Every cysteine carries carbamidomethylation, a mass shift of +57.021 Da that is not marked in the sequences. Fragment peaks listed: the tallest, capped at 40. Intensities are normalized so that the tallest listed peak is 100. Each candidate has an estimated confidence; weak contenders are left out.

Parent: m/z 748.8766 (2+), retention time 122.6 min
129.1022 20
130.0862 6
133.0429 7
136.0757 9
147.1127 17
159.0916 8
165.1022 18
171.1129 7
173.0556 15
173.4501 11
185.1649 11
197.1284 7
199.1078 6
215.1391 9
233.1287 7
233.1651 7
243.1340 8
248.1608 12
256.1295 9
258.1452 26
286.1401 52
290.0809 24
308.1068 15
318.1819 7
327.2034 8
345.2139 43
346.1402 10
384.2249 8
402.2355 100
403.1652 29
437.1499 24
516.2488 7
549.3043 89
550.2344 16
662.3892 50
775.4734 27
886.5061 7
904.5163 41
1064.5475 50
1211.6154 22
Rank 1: DGLFCEIIFGPTK (prob. 99%)
Modifications: only the fixed ones | Elemental formula: C69H105N15O20S | Error: +0.4 ppm | Explained intensity: 90% | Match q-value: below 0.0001
Fragment ions:
  402.2355 y4
  549.3043 y5
  286.1401 b3
  1064.5475 y9
  662.3892 y6
  345.2139 y3
  904.5163 y8
  403.1652 internal-CEI
  775.4734 y7
  258.1452 a3
  437.1499 internal-FCE
  290.0809 internal-CE
  1211.6154 y10
  129.1022 y1-H2O
  147.1127 y1
  550.2344 internal-LFCE
  173.0556 b2
  308.1068 internal-FC
  248.1608 y2
  215.1391 internal-EI-CO
  256.1295 internal-GPT
  327.2034 y3-H2O
  243.1340 internal-EI
  384.2249 y4-H2O
  886.5061 y8-H2O
  516.2488 internal-CEII
  171.1129 internal-GL
  318.1819 internal-GLF
  133.0429 Imm-C(cam)
  130.0862 y1-NH3
  199.1078 internal-PT

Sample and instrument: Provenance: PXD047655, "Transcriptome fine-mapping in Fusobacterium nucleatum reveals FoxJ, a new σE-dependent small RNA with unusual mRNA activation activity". The sample is from Fusobacterium nucleatum subsp. nucleatum ATCC 23726. Recorded for this sample: strain: ATCC 23726; material: cells; genome: NZ_CP028109.1. The proteins underwent trypsin digestion. The peptide ions were fragmented by HCD; the mass spectrometer was Orbitrap Fusion.